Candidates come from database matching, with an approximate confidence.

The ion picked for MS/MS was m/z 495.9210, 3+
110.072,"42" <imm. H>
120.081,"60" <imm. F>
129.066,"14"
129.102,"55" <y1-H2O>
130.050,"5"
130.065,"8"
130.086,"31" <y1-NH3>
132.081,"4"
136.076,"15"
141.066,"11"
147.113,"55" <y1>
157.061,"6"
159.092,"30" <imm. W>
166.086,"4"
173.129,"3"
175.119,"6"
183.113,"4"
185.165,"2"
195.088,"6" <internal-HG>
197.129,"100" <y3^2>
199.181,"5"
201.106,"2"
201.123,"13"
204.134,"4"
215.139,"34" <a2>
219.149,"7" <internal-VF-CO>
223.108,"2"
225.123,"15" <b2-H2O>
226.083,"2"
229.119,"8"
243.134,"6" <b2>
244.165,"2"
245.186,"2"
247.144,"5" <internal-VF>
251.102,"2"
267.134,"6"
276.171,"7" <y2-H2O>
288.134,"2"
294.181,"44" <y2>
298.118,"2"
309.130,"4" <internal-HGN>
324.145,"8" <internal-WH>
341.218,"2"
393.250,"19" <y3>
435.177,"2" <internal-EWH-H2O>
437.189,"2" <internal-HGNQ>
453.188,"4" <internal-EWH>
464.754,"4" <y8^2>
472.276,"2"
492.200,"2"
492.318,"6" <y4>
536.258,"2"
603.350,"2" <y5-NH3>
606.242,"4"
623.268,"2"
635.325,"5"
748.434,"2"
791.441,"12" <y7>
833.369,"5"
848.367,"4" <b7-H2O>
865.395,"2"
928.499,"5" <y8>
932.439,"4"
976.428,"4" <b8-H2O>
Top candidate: ELEWHGNQVVFK (very strong, 99%)
PTMs: none
Theoretical neutral mass: 1484.7412 Da
Precursor error: -0.0 ppm
Share of listed intensity explained: 77%
Bond coverage: 7 of 11
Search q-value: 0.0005
Specificity: one end was not made by the enzyme

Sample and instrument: The protease here was trypsin. The measurements were made on Q Exactive.